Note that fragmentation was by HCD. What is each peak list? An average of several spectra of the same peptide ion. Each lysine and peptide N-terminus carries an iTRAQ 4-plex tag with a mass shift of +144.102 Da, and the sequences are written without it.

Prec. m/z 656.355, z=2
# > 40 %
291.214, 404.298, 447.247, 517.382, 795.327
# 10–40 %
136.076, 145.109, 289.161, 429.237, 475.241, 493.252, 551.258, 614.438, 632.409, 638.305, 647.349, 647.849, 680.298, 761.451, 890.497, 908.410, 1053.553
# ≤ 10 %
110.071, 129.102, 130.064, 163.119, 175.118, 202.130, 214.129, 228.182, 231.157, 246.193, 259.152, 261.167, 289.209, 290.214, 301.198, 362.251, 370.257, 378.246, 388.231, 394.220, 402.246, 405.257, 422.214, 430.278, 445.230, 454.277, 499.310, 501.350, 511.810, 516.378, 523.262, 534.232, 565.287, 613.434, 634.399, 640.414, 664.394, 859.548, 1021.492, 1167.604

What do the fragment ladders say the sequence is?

Precursor m/z = 656.355, charge = 2+, neutral mass = 1310.695 Da.

y-ion series, C-terminus onward, starting at 19.018 (water plus a proton):
y1 291.214: +272.196 = K(+144.10)
y2 404.298: +113.084 = L/I
y3 517.382: +113.084 = L/I
y4 632.409: +115.027 = D
y5 761.451: +129.042 = E
y6 890.497: +129.046 = E
y7 1053.553: +163.056 = Y
Spacing between the final y ion and MH+: 258.15 = N with the terminal +144.10

b ions read from the N-terminal end; the starting point is a proton (1.007):
b1 259.152: +258.145 = N with the terminal +144.10
b2 422.214: +163.062 = Y
b3 551.258: +129.044 = E
b4 680.298: +129.040 = E
b5 795.327: +115.029 = D
b6 908.410: +113.083 = L/I
b7 1021.492: +113.082 = L/I
Last b ion to whole peptide (MH+, less water): 272.20 = K(+144.10)

Peptide matched to the spectrum: NYEEDIIK, computed mass 1310.696 Da. The ladders do not distinguish L from I.

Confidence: firm
Fragment ions:
* 291.21 = y1
* 404.30 = y2
* 517.38 = y3
* 632.41 = y4
* 761.45 = y5
* 890.50 = y6
* 1053.55 = y7
* 259.15 = b1
* 422.21 = b2
* 551.26 = b3
* 680.30 = b4
* 795.33 = b5
* 908.41 = b6
* 1021.49 = b7
* 534.23 = b3-NH3
* 231.16 = a1
* 394.22 = a2
* 523.26 = a3
* 647.35 = precursor-H2O^2+
* 136.08 = Imm-Y
* 145.11 = intact tag
* 647.85 = precursor-H2O^2+ M+1